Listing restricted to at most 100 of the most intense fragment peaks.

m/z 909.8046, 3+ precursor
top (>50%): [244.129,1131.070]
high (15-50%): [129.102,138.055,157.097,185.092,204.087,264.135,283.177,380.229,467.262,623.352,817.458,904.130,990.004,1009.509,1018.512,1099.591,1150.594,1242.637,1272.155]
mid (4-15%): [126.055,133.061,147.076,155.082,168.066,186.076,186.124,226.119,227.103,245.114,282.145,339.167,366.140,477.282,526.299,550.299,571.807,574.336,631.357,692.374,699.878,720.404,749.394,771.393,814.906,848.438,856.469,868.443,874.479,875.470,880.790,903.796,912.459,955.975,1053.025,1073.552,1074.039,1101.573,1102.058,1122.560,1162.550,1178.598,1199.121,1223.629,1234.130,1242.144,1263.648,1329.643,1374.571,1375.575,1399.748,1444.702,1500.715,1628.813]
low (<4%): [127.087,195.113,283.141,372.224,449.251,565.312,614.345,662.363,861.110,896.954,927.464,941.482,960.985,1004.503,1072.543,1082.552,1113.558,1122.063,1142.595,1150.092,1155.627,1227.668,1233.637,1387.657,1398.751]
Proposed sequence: SPPGKPQGPPQ(+0.98)QEGNKPQGPPPPGKPQ (highly likely); SPPGKPQGPPQQ(+0.98)EGNKPQGPPPPGKPQ (less likely)
Localization is not certain.
Calculated mass: 2726.3776 Da | Matched intensity: 79% | Cleavages seen: 21 of 26 | Protein match: Basic salivary proline-rich protein 4 (PRB4, P10163) | Residues: 241-267 | Residues the ladder does not order: P10-Q11, Q12-E13, G14-N15, P17-Q18, P23-G24
Interpreted peaks (first sequence): y1 at 147.076, y2 at 244.129, y3 at 372.224, y5 at 526.299, y6 at 623.352, y7 at 720.404, y8 at 817.458, y9 at 874.479, y11 at 1099.591, y11^2 at 550.299, y12^2 at 614.345, y14 at 1398.751, y14^2 at 699.878, y18^2 at 941.482, y19^2 at 990.004, y20^2 at 1018.512, y21^2 at 1082.552, y22^2 at 1131.070, y24^2 at 1223.629, y25^2 at 1272.155, y25^3 at 848.438, y26^3 at 880.790, b2 at 185.092, b3 at 282.145, b4 at 339.167, b5 at 467.262, b7 at 692.374, b8 at 749.394, b11 at 1072.543, b13 at 1329.643, b15 at 1500.715, b16 at 1628.813, b16^2 at 814.906, b18^2 at 927.464, b19^2 at 955.975, b20^2 at 1004.503, b21^2 at 1053.025, b24^2 at 1178.598, b25^2 at 1242.637, y2-H2O at 226.119, y2-NH3 at 227.103, y20-H2O^2 at 1009.509, y21-NH3^2 at 1074.039, y22-H2O^2 at 1122.063, y22-NH3^2 at 1122.560, y25-NH3^2 at 1263.648, b3-H2O at 264.135, b5-H2O at 449.251, b25-H2O^2 at 1233.637, b25-NH3^2 at 1234.130, a2 at 157.097, parent-H2O^3 at 903.796, parent-NH3^3 at 904.130, internal-PG-CO at 127.087, internal-PG at 155.082, internal-GK at 186.124, internal-PP at 195.113, internal-PQG at 283.141, internal-PGK at 283.177, internal-PPGK at 380.229, internal-PPGKP at 477.282, internal-PGKPQG at 565.312, internal-PPPPGK at 574.336, b11 isotope at 1073.552, y14 isotope at 1399.748

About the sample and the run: Sample origin: Homo sapiens. Conditions of this sample: material: stimulated saliva; extract: LysC and trypsin digest; method: nano-LC C18 reversed phase, Q Exactive HF, top12 DDA HCD. Acquired with HCD fragmentation.